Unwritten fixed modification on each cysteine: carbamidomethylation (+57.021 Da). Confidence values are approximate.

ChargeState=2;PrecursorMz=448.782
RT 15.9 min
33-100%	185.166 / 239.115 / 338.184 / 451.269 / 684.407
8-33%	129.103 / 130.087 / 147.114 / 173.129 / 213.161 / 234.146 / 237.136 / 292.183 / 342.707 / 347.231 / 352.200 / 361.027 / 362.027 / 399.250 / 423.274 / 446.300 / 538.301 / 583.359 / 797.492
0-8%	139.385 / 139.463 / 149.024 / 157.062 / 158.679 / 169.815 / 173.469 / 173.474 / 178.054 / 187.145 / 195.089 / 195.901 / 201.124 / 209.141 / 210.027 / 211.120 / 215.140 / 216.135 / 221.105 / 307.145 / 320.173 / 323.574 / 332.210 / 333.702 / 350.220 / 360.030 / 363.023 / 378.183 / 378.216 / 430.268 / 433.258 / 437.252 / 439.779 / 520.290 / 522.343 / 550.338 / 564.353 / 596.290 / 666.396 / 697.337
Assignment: VITHVLSK
Posterior probability: 99%
Calculated mass: 895.5491 Da
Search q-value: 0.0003
Neutral mass: 895.549 Da
Cleavage: one end was not made by the enzyme
Residues whose order the peaks leave open: none
Peak identities:
ion	m/z
y1-H2O+	129.10
y1-NH3+	130.09
y1+	147.11
internal LS-CO	173.13
a2+	185.17
internal LS	201.12
internal HV-CO	209.14
internal TH-CO	211.12
b2+	213.16
y4-NH3++	215.14
y2-H2O+	216.14
internal TH-H2O	221.11
y2+	234.15
internal HV	237.14
internal TH	239.12
y5++	292.18
internal THV-H2O	320.17
y6-H2O++	333.70
internal THV	338.18
y6++	342.71
y3+	347.23
internal HVL	350.22
internal ITH	352.20
y7++	399.25
a4+	423.27
b4-H2O+	433.26
internal HVLS	437.25
parent-H2O++	439.78
y4+	446.30
b4+	451.27
a5+	522.34
b5+	550.34
y5+	583.36
y6-H2O+	666.40
y6+	684.41
y7+	797.49

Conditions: Sample organism: Candidatus Kuenenia stuttgartensis. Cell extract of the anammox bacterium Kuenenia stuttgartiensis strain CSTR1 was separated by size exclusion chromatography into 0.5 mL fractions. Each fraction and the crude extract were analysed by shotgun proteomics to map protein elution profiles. Conditions of this sample: run type: fraction series; strain: CSTR1; material: cell extract; extract: size exclusion fraction F18 (0.5 mL); fraction: F18. Digestion enzyme: trypsin. The mass spectrometer used was Orbitrap Fusion, with HCD as the fragmentation method.